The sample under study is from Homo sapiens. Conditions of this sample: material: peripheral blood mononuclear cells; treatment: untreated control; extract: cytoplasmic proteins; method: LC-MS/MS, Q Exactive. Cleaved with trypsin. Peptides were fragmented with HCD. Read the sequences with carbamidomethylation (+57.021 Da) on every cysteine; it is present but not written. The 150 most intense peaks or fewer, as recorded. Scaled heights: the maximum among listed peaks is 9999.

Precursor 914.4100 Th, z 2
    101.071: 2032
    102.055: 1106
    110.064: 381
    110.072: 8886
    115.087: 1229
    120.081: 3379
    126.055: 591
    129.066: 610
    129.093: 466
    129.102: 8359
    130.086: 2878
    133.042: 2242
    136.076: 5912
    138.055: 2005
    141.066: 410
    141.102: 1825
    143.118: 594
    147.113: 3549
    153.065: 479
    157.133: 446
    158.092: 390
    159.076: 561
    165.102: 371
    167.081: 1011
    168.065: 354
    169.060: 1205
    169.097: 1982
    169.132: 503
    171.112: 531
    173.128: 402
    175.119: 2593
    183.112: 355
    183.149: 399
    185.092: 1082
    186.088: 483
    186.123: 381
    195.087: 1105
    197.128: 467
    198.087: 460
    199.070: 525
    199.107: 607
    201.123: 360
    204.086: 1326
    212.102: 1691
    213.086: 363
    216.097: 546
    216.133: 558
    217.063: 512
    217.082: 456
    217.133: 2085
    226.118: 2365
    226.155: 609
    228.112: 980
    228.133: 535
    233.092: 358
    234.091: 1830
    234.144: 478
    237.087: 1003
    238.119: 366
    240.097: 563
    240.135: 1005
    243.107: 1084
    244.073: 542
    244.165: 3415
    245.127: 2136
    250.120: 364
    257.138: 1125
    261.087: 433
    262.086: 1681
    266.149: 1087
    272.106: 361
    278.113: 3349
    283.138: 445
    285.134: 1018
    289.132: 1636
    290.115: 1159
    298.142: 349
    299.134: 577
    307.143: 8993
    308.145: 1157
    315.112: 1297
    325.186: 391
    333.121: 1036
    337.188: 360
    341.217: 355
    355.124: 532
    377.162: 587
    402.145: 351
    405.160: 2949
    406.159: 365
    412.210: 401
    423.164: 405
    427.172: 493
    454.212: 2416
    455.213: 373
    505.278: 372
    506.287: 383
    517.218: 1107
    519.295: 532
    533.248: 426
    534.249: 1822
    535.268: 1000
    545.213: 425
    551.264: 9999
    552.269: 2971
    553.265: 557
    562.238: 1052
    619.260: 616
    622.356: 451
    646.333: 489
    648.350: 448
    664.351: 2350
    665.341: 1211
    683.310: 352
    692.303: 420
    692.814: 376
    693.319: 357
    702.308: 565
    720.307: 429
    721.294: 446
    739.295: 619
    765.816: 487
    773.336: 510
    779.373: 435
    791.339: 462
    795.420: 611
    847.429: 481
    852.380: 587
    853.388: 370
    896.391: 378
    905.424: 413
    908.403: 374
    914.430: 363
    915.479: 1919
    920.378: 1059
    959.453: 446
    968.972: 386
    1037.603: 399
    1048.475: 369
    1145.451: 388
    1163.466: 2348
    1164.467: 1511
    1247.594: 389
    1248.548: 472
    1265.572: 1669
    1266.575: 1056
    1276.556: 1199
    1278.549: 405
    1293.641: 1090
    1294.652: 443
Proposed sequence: YNFHGTAEQDLPFCK picked at isotope +1 [90%]
Modified residues: only the fixed ones | Formula: C82H115N21O25S | Calculated monoisotopic mass: 1825.8094 Da | Explained intensity: 57% | Backbone bonds with an ion: 12 of 14 | Measured neutral mass: 1826.805 Da (M+1 peak) | Order not shown by the fragments: Y1-N2, F3-H4
Fragment annotation: 101.071 is imm Q | 102.055 is imm E | 110.072 is imm H | 120.081 is imm F | 129.102 is y1-H2O | 130.086 is y1-NH3 | 133.042 is imm C(cam) | 136.076 is imm Y | 141.066 is int. GT-H2O | 147.113 is y1 | 159.076 is int. GT | 195.087 is int. HG | 217.133 is int. PF-CO | 245.127 is int. PF | 250.120 is a2 | 257.138 is int. FH-CO | 261.087 is b2-NH3 | 278.113 is b2 | 285.134 is int. FH | 289.132 is y2-H2O | 290.115 is y2-NH3 | 307.143 is y2 | 308.145 is y2 isotope | 405.160 is int. PFC | 406.159 is int. PFC isotope | 454.212 is y3 | 455.213 is y3 isotope | 545.213 is b4-NH3 | 551.264 is y4 | 552.269 is y4 isotope | 562.238 is b4 | 619.260 is b5 | 664.351 is y5 | 692.814 is y12-H2O++ | 693.319 is y12-H2O++ isotope | 720.307 is b6 | 773.336 is b7-H2O | 779.373 is y6 | 791.339 is b7 | 920.378 is b8 | 1145.451 is b10-H2O | 1163.466 is b10 | 1164.467 is b10 isotope | 1248.548 is y11-NH3 | 1265.572 is y11 | 1266.575 is y11 isotope | 1276.556 is b11